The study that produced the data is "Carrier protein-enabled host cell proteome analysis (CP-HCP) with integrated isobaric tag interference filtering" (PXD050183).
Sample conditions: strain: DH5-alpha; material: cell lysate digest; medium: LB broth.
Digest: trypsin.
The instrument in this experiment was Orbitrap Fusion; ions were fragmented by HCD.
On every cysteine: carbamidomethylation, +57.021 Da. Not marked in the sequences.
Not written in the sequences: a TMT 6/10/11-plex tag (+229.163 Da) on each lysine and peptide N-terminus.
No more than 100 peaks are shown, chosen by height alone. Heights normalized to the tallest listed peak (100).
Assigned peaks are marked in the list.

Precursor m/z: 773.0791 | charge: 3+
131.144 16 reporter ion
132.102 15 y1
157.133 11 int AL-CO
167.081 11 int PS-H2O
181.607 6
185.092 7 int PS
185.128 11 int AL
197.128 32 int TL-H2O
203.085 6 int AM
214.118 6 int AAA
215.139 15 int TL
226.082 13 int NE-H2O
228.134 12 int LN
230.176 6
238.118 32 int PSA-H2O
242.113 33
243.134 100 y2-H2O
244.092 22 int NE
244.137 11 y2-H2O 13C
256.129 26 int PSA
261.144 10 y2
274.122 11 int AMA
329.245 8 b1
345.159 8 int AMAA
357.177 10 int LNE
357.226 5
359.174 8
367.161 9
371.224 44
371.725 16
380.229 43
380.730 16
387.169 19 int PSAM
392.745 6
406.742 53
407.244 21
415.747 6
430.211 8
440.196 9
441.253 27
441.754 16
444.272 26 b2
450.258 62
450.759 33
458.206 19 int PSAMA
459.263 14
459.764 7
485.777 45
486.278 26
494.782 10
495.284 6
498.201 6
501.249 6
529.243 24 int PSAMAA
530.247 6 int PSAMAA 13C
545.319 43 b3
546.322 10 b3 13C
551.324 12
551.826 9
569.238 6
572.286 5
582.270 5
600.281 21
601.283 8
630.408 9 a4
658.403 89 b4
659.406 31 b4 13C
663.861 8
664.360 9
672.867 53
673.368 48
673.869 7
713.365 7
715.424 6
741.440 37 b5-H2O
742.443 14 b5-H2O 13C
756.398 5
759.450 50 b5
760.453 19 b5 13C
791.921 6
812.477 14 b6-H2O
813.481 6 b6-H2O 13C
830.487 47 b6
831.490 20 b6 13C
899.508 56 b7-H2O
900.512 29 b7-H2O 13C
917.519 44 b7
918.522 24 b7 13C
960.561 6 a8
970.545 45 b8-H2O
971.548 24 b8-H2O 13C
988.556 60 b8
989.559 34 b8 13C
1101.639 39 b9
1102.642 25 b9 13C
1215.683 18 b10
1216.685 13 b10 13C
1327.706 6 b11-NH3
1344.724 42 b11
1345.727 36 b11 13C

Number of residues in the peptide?
Residue count: 21.

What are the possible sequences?
VDTLTASALNEPSAMAAALEL [confident]

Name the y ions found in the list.
y1 and y2.

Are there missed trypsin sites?
None present.